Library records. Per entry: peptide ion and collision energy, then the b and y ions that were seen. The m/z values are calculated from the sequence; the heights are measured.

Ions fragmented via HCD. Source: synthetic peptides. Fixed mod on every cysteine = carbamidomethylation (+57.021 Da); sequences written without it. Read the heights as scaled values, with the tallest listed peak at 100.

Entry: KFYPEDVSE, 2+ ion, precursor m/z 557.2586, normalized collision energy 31
148.06 55 y1
235.09 100 y2
276.17 5 b2
333.17 1 b5^2
334.16 2 y3
390.68 3 b6^2
439.23 30 b3
483.73 3 b8^2
536.29 3 b4
665.33 7 b5
675.28 20 y6
780.36 41 b6
838.35 3 y7
879.42 41 b7
966.46 11 b8

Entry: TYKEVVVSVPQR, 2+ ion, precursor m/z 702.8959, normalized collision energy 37
175.12 38 y1
265.12 4 b2
393.21 7 b3
400.23 47 y3
499.30 12 y4
522.26 36 b4
570.84 6 y10^2
586.33 47 y5
621.32 13 b5
685.40 77 y6
784.47 100 y7
883.54 86 y8
1012.58 92 y9
1140.67 27 y10

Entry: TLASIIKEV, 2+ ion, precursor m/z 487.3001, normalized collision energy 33
118.09 5 y1
215.14 100 b2
247.13 3 y2
286.18 12 b3
301.20 1 y5^2
373.21 5 b4
375.22 74 y3
486.29 2 b5
488.31 29 y4
601.39 7 y5
688.42 21 y6
759.46 44 y7
856.51 3 b8
872.55 2 y8